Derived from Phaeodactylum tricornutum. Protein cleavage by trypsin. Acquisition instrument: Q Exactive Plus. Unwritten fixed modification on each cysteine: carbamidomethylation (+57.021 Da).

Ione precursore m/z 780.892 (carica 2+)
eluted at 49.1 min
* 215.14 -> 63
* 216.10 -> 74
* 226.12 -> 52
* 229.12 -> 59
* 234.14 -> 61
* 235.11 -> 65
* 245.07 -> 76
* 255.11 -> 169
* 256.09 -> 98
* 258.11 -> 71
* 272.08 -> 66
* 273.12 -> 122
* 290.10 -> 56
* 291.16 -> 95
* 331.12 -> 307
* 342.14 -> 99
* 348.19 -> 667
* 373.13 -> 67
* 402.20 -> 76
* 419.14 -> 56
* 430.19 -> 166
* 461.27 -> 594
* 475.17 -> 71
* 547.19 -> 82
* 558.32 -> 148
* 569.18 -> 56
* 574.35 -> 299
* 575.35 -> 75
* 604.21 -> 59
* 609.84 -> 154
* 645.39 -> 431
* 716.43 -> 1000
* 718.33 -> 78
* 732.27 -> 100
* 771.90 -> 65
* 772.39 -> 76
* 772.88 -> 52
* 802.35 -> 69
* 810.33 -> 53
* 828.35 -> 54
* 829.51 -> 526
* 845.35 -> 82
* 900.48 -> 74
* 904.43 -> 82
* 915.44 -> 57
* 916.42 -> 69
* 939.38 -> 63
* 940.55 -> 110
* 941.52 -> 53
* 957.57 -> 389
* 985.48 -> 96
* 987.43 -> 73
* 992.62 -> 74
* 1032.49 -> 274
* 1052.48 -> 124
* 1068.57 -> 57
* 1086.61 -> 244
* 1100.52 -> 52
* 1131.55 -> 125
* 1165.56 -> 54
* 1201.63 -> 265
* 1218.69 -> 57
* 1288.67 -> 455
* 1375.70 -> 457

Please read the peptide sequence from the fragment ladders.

The neutral mass is 1559.769 Da for the 2+ precursor at m/z 780.892.

In the y series, reading runs from the C-terminus and begins at water plus a proton (19.018):
y2 234.14: +215.12 = a gap consistent with K + S
y3 291.16: +57.02 = G
y4 348.19: +57.03 = G
y5 461.27: +113.08 = L/I
y6 574.35: +113.08 = L/I
y7 645.39: +71.04 = A
y8 716.43: +71.04 = A
y9 829.51: +113.08 = L/I
y10 957.57: +128.06 = Q
y11 1086.61: +129.04 = E
y12 1201.63: +115.02 = D
y13 1288.67: +87.04 = S
y14 1375.70: +87.03 = S
Remainder from the last y ion to MH+: 185.08 = a gap consistent with A + N, or G + Q

From the N-terminus, the b series, with one proton (1.007) as its origin:
b? 273.12: +272.11 = a gap, not read here
b? 475.17: +202.05 = a gap consistent with D + S
b? 604.21: +129.04 = E
b? 732.27: +128.06 = Q
b? 845.35: +113.08 = L/I
b? 987.43: +142.08 = tentatively A + A
b? 1100.52: +113.09 = L/I

Result: <gap 185.08>SSDEQLAALLGG<gap 215.12>, incomplete where a mass is shown. Read L as L or I.

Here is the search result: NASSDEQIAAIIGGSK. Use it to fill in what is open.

- NA: calculated 185.080, observed 185.08
- SK: calculated 215.127, observed 215.12
Peptide mass: 1559.779 Da (calculated).

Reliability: 0.90
Assignments:
  234.14 y2
  245.07 int DE
  255.11 b3-H2O
  256.09 b3-NH3
  258.11 int EQ
  272.08 int SSD-H2O
  273.12 b3
  290.10 int SSD
  291.16 y3
  342.14 b4-H2O
  348.19 y4
  373.13 int DEQ
  419.14 int SSDE
  461.27 y5
  475.17 b5
  574.35 y6
  604.21 b6
  645.39 y7
  716.43 y8
  732.27 b7
  829.51 y9
  845.35 b8
  957.57 y10
  987.43 b10
  1086.61 y11
  1100.52 b11
  1201.63 y12
  1288.67 y13
  1375.70 y14